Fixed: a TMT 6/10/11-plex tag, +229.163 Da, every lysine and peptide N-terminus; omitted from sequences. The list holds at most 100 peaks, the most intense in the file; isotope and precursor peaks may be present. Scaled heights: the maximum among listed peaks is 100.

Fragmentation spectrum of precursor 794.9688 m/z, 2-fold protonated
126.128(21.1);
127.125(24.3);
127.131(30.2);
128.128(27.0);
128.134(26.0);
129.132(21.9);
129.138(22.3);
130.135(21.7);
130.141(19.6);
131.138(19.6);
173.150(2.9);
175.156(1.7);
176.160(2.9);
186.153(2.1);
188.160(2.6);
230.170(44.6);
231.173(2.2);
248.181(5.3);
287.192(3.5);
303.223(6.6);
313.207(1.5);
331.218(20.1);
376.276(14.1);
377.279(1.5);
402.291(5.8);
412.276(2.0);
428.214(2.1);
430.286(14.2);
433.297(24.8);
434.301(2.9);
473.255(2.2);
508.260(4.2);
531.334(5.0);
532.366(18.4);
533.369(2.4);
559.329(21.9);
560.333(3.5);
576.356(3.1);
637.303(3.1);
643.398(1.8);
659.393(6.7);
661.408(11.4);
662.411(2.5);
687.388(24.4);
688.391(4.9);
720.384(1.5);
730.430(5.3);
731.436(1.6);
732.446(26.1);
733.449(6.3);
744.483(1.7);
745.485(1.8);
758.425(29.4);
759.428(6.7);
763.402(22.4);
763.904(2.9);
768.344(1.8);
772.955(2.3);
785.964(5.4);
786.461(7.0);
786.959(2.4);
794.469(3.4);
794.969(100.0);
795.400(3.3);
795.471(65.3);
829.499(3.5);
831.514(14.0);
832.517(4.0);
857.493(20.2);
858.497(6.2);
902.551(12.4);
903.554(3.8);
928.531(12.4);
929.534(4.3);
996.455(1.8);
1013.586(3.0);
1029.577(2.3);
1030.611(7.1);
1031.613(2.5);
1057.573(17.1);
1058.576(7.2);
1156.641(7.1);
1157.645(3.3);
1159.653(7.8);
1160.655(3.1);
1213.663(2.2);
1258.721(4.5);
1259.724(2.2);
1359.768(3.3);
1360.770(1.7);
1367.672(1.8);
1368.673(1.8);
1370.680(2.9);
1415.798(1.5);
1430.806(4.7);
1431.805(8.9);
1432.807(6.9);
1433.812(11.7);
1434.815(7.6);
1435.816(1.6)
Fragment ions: 126.128 [reporter] | 127.125 [reporter] | 127.131 [reporter] | 128.128 [reporter] | 128.134 [reporter] | 129.132 [reporter] | 129.138 [reporter] | 130.135 [reporter] | 130.141 [reporter] | 131.138 [reporter] | 230.170 [tag ion] | 231.173 [tag ion 13C] | 303.223 [a1] | 331.218 [b1] | 376.276 [y1] | 377.279 [y1 13C] | 402.291 [a2] | 412.276 [b2-H2O] | 428.214 [internal-VEQA] | 430.286 [b2] | 433.297 [y2] | 434.301 [y2 13C] | 531.334 [a3] | 532.366 [y3] | 533.369 [y3 13C] | 559.329 [b3] | 560.333 [b3 13C] | 643.398 [y4-H2O] | 659.393 [a4] | 661.408 [y4] | 662.411 [y4 13C] | 687.388 [b4] | 688.391 [b4 13C] | 730.430 [a5] | 731.436 [a5 13C] | 732.446 [y5] | 733.449 [y5 13C] | 758.425 [b5] | 759.428 [b5 13C] | 785.964 [precursor-H2O++] | 786.461 [precursor-NH3++] | 786.959 [precursor-NH3++ 13C] | 794.969 [precursor++] | 795.471 [precursor++ 13C] | 829.499 [a6] | 831.514 [y6] | 832.517 [y6 13C] | 857.493 [b6] | 858.497 [b6 13C] | 902.551 [y7] | 903.554 [y7 13C] | 928.531 [b7] | 929.534 [b7 13C] | 1013.586 [y8-NH3] | 1029.577 [a8] | 1030.611 [y8] | 1031.613 [y8 13C] | 1057.573 [b8] | 1058.576 [b8 13C] | 1156.641 [b9] | 1157.645 [b9 13C] | 1159.653 [y9] | 1160.655 [y9 13C] | 1213.663 [b10] | 1258.721 [y10] | 1259.724 [y10 13C]
Possible sequences:
* TVEQAVAEVGK, probability 99%
Modified residues: only the fixed ones
Molecular formula: C64[13C]8H123N15[15N]2O22
Matched intensity: 87%
Measured neutral mass: 1587.923 Da
Residues the ladder does not order: none

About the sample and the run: Taxonomy: Drosophila melanogaster. Sample details: run type: fraction series; strain: w1118; material: thorax (skeletal muscle), male; mixed conditions: age 1 week and 8 weeks; fraction: 12. Protease: trypsin. Acquisition: HCD on Orbitrap Fusion.